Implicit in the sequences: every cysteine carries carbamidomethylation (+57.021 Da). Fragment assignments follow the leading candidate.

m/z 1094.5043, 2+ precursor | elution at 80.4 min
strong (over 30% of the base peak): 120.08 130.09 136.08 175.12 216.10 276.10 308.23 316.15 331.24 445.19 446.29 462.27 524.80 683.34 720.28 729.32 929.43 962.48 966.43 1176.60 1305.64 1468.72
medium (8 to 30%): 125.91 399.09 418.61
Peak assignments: 130.09 y1-NH3, 136.08 imm. Y, 316.15 b3, 331.24 y3, 445.19 b4, 462.27 y4, 720.28 b6, 962.48 y8, 1176.60 y10, 1305.64 y11, 1468.72 y12
Interpretation: SDLEM[+15.9949]QYETLQ[+0.9840]EELMALK (highly likely, 85%)
Modified residues: oxidation on M5 and deamidation on Q11
Molecular formula: C93H150N20O36S2
Monoisotopic mass: 2186.9963 Da
Matched intensity: 51%
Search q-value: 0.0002
Species: Homo sapiens
Stretches of unproven order: S1-L3, M5-Q6, T9-L10, Q11-L14, A16-K18

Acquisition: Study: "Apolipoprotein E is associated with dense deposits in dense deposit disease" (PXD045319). In terms of species, the sample is from Homo sapiens. Recorded for this sample: material: laser-microdissected glomeruli (FFPE kidney biopsy). Digestion enzyme: trypsin.